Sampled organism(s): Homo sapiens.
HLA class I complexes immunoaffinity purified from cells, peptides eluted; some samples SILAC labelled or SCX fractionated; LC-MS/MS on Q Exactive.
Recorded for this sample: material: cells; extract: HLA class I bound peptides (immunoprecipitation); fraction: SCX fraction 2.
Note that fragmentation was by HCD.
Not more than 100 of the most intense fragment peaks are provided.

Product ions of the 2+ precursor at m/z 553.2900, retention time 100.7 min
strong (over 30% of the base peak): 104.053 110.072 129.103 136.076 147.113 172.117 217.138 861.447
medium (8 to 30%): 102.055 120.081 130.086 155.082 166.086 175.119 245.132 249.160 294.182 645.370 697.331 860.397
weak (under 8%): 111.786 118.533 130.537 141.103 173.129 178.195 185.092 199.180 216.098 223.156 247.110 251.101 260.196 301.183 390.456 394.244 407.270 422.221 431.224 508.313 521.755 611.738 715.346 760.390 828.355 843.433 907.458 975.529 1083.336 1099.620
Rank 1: MLTN[Deamidated]HTFIK
Probability correct: 99%
Mods: deamidation on N4 | Molecular formula: C50H80N12O14S | Calculated monoisotopic mass: 1104.5638 Da | Share of listed intensity explained: 57% | Bonds covered: 7 of 8 | Protein's organism: Homo sapiens
Assignments: 217.138 is a2 | 129.103 is y1-H2O | 147.113 is y1 | 104.053 is Imm-M | 861.447 is y7 | 110.072 is Imm-H | 245.132 is b2 | 130.086 is y1-NH3 | 120.081 is Imm-F | 645.370 is y5 | 760.390 is y6 | 407.270 is y3 | 508.313 is y4 | 828.355 is b7-H2O | 843.433 is y7-H2O | 260.196 is y2 | 431.224 is y7++ | 422.221 is y7-H2O++